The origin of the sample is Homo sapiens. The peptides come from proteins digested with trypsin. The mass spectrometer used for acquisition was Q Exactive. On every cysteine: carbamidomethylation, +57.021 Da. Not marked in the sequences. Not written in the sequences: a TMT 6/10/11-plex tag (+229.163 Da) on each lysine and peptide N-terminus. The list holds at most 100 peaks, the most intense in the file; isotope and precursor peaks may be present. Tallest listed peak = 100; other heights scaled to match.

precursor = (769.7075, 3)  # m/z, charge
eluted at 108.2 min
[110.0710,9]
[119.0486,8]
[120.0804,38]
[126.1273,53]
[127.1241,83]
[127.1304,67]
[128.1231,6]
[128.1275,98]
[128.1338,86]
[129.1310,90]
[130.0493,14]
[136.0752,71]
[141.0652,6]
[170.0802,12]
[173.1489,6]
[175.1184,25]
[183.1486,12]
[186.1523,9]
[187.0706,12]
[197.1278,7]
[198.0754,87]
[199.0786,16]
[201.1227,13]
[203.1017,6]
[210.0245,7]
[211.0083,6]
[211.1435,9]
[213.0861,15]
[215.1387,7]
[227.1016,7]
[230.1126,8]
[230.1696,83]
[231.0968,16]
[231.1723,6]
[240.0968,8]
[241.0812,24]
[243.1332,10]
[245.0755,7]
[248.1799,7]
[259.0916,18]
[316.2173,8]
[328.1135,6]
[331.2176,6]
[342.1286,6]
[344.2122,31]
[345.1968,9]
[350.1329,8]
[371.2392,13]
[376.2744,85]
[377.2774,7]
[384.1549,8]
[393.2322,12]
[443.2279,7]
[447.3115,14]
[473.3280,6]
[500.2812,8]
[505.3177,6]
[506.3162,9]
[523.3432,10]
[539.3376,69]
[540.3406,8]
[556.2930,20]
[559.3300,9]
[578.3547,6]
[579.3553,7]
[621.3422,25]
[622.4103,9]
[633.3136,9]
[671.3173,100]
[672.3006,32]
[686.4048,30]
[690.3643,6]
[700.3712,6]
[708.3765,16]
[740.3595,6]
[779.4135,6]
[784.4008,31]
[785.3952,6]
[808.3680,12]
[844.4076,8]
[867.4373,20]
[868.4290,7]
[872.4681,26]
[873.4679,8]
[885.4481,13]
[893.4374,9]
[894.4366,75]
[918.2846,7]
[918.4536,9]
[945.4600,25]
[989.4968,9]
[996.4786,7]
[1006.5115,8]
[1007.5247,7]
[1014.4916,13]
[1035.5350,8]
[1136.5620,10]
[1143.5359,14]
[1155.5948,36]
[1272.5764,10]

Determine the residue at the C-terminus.
Lysine (K).

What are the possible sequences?
NPDDITQ(deam)EEYGEFYK, 99%

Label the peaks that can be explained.
120.08 immonium F, 126.13 tag reporter, 127.12 tag reporter, 127.13 tag reporter, 128.12 tag reporter, 128.13 tag reporter, 128.13 tag reporter, 129.13 tag reporter, 136.08 immonium Y, 230.17 intact tag, 231.17 intact tag iso1, 316.22 a1, 328.11 int(PDD), 344.21 b1, 350.13 int(EYG), 376.27 y1, 377.28 y1 iso1, 539.34 y2, 540.34 y2 iso1, 556.29 b3, 671.32 b4, 686.40 y3, 784.40 b5, 867.44 b6-H2O, 868.43 b6-NH3, 872.47 y5, 873.47 y5 iso1, 885.45 b6, 996.48 b7-H2O, 1014.49 b7, 1035.54 y6, 1143.54 b8, 1272.58 b9

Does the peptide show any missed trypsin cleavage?
It has none.